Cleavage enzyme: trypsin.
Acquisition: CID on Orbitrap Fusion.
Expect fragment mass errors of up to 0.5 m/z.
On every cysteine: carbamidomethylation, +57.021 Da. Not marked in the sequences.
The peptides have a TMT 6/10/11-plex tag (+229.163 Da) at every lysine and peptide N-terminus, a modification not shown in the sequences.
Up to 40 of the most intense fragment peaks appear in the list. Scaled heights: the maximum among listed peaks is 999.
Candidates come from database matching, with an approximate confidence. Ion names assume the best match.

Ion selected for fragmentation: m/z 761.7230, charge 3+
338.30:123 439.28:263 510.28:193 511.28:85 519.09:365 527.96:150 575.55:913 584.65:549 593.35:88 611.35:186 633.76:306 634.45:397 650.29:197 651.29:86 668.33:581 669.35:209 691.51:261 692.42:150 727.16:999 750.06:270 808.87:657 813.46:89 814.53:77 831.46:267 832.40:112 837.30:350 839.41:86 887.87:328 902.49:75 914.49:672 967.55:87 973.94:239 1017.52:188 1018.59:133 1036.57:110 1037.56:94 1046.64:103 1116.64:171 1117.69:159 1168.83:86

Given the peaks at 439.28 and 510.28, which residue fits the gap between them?
With a residue mass of 71.04, alanine (A) matches the gap of 71.00.

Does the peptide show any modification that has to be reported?
No, there is none to report.

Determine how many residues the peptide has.
Number of residues: 18.

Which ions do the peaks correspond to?
338.30 = y2+ +YR | 439.28 = y3+ +T | 510.28 = y4+ +A | 611.35 = y5+ +T | 668.33 = y6+ +G | 831.46 = y7+ +Y | 902.49 = y8+ +A | 1017.52 = y9+ +D | 1116.64 = y10+ +V | 593.35 = b3+ +FTD | 839.41 = b5+ +VF | 967.55 = b6+ +Q | 527.96 = b7++ +S | 633.76 = b9++ +IV | 691.51 = b10++ +D | 727.16 = b11++ +A | 808.87 = b12++ +Y | 837.30 = b13++ +G | 887.87 = b14++ +T | 973.94 = b16++ +AT | 813.46 = y7-H2O+ | 1036.57 = b7-H2O+ | 511.28 = y4+ 13C | 669.35 = y6+ 13C | 832.40 = y7+ 13C | 1018.59 = y9+ 13C

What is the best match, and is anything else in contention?
1) FTDVFQSIVDAYGTATYR | 99%

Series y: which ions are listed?
y2, y3, y4, y5, y6, y7, y8, y9 and y10.

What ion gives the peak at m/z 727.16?
m/z 727.16 is assigned as b11++, that is, the first 11 residues (FTDVFQSIVDA), charge 2+.